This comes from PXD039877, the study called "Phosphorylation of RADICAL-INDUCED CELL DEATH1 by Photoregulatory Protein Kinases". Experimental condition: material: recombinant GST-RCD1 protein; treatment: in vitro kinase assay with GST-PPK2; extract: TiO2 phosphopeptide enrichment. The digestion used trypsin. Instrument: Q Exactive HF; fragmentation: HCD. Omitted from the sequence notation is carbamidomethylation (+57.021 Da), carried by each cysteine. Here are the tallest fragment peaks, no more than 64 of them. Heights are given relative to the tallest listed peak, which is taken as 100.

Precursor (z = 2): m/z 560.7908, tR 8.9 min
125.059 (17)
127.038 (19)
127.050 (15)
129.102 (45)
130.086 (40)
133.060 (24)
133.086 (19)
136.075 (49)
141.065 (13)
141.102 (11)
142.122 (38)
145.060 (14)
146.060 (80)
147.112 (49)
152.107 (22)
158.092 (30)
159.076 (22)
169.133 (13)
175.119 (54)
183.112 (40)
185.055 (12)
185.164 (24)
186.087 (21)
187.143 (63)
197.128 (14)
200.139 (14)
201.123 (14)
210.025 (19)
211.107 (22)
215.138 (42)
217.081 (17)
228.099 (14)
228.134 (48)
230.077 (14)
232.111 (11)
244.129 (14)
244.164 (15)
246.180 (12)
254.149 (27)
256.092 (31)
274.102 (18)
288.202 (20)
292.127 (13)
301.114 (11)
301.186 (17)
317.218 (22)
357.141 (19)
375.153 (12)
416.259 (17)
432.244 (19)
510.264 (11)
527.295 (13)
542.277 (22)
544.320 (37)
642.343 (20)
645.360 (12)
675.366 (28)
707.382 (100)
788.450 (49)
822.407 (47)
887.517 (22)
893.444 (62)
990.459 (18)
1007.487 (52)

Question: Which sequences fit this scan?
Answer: INADYQQLR
Confidence: firm, 99%

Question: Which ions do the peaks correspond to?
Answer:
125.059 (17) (?)
127.038 (19) (?)
127.050 (15) (?)
129.102 (45) (?)
130.086 (40) (?)
133.060 (24) (?)
133.086 (19) (?)
136.075 (49) (immonium Y)
141.065 (13) (?)
141.102 (11) (?)
142.122 (38) (?)
145.060 (14) (?)
146.060 (80) (?)
147.112 (49) (?)
152.107 (22) (?)
158.092 (30) (y1-NH3)
159.076 (22) (?)
169.133 (13) (?)
175.119 (54) (y1)
183.112 (40) (?)
185.055 (12) (?)
185.164 (24) (?)
186.087 (21) (?)
187.143 (63) (?)
197.128 (14) (?)
200.139 (14) (a2)
201.123 (14) (?)
210.025 (19) (?)
211.107 (22) (b2-NH3)
215.138 (42) (?)
217.081 (17) (?)
228.099 (14) (?)
228.134 (48) (b2)
230.077 (14) (?)
232.111 (11) (?)
244.129 (14) (?)
244.164 (15) (?)
246.180 (12) (?)
254.149 (27) (?)
256.092 (31) (?)
274.102 (18) (?)
288.202 (20) (y2)
292.127 (13) (?)
301.114 (11) (int(NAD))
301.186 (17) (?)
317.218 (22) (?)
357.141 (19) (?)
375.153 (12) (?)
416.259 (17) (y3)
432.244 (19) (?)
510.264 (11) (?)
527.295 (13) (y4-NH3)
542.277 (22) (?)
544.320 (37) (y4)
642.343 (20) (?)
645.360 (12) (?)
675.366 (28) (?)
707.382 (100) (y5)
788.450 (49) (?)
822.407 (47) (y6)
887.517 (22) (?)
893.444 (62) (y7)
990.459 (18) (y8-NH3)
1007.487 (52) (y8)

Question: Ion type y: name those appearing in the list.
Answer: y1, y2, y3, y4, y5, y6, y7 and y8.

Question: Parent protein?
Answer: Inactive poly [ADP-ribose] polymerase RCD1 (RCD1, Q8RY59), residues 529 to 537; number of other genes with the same peptide: 4.